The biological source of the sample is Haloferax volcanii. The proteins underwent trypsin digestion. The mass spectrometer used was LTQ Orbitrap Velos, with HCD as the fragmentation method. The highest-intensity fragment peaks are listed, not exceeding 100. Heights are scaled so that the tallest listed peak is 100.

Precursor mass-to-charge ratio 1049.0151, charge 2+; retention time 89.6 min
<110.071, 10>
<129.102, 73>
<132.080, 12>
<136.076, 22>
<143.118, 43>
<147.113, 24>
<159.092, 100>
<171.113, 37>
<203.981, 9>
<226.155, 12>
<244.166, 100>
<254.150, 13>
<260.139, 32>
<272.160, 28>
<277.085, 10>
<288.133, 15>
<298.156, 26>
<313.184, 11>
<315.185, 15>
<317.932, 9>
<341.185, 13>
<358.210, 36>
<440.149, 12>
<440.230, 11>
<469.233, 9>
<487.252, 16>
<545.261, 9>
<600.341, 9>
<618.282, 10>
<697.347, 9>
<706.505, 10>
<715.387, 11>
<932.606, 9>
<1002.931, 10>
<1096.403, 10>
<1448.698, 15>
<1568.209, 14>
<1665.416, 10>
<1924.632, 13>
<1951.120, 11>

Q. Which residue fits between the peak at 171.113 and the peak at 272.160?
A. A difference of 101.047 is observed; it matches threonine (T), residue mass 101.048.

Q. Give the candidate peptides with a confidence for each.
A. GITWKEETLM(ox)EYLENPK [0.99]

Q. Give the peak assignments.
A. y1-H2O = 129.102; Imm-Y = 136.076; a2 = 143.118; y1 = 147.113; Imm-W = 159.092; b2 = 171.113; y2-H2O = 226.155; y2 = 244.166; b3-H2O = 254.150; int(TW-CO) = 260.139; b3 = 272.160; int(M(ox)E) = 277.085; int(TW) = 288.133; y3-NH3 = 341.185; y3 = 358.210; int(M(ox)EY) = 440.149; b4-H2O = 440.230; y4 = 487.252; y5 = 600.341; b6 = 715.387

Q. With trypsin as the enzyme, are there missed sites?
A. Cleavage was missed after K5, for a total of 1.